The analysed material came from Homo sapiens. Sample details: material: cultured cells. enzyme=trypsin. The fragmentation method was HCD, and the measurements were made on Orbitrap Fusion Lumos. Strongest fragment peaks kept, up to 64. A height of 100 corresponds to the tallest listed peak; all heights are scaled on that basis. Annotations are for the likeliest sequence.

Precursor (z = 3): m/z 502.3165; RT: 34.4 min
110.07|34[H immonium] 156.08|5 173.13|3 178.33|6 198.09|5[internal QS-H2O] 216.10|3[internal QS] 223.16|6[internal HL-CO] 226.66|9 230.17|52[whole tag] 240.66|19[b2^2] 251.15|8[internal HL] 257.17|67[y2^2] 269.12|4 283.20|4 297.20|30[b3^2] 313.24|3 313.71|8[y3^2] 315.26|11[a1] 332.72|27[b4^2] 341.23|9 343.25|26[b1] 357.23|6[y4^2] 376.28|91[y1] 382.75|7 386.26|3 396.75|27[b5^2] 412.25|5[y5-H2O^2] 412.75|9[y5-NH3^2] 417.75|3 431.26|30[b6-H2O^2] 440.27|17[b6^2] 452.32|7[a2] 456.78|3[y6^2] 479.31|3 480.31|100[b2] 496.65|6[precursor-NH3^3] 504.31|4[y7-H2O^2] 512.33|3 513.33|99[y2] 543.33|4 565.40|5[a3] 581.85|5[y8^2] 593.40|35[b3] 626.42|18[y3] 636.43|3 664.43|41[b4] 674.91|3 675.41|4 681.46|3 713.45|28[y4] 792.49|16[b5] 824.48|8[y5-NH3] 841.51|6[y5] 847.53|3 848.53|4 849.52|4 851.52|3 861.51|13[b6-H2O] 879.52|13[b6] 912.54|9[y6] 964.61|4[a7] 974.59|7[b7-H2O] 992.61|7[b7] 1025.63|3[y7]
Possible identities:
1. (tmt)-IHLAQSLHK(tmt)	0.99
Precursor mass error: -1.0 ppm | Cleavages seen: 8 of 8 | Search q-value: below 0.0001 | Organism: Homo sapiens | Neutral mass: 1503.928 Da